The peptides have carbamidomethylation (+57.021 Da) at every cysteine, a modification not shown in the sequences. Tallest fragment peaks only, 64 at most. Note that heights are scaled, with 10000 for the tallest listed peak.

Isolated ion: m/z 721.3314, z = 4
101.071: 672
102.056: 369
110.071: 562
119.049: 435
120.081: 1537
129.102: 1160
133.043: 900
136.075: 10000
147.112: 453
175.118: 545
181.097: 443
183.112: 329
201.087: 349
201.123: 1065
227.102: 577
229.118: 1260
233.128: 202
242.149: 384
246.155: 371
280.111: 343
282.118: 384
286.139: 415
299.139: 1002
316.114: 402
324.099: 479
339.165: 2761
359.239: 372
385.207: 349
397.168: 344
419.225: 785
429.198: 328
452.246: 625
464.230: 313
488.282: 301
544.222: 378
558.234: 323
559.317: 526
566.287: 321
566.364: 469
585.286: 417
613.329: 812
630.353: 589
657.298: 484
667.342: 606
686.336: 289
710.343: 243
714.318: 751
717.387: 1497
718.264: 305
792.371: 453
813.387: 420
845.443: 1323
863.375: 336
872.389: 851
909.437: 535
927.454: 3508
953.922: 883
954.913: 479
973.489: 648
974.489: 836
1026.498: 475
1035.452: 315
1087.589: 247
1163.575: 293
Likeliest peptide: VEAEDLGVYYCFQ[+0.9840]GSHVPYTFGGGTK
Assignment confidence: 90%
Mods: deamidation on Q13
Elemental formula: C131H184N30O42S
Theoretical neutral mass: 2881.2905 Da
Precursor mass error: +2.1 ppm
Share of listed intensity explained: 63%
Assignments:
- y1 +K, 147.11
- y5, 419.23
- y6 +F, 566.29
- y7 +T, 667.34
- y9 +PY, 927.45
- y9(2+), 464.23
- y11 +HV, 1163.58
- y15(2+), 792.37
- y16(2+) +C, 872.39
- y17(2+) +Y, 953.92
- y18(2+) +Y, 1035.45
- b2 +VE, 229.12
- b4 +AE, 429.20
- b5 +D, 544.22
- b6 +L, 657.30
- b7 +G, 714.32
- b8 +V, 813.39
- y1-H2O, 129.10
- y9-H2O, 909.44
- y16-H2O(2+), 863.38
- a2, 201.12
- a7, 686.34
- internal-EA, 201.09
- internal-GSH, 282.12
- internal-DLG, 286.14
- internal-AED, 316.11
- internal-YC, 324.10
- internal-DLGV, 385.21
- imm E, 102.06
- imm H, 110.07
- imm F, 120.08
- imm C(cam), 133.04
- imm Y, 136.08

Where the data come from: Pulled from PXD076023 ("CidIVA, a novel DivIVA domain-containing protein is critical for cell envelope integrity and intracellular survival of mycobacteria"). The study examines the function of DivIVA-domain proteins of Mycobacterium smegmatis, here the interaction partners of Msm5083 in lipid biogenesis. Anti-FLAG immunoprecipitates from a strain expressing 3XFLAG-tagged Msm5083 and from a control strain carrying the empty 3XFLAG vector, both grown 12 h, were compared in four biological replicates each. The sample: organism: Mycobacterium smegmatis; material: cell lysate immunoprecipitate; treatment: anti-FLAG pull-down; time: 12 h growth. Proteolysis: trypsin. The instrument was orbitrap, and the fragmentation method was HCD.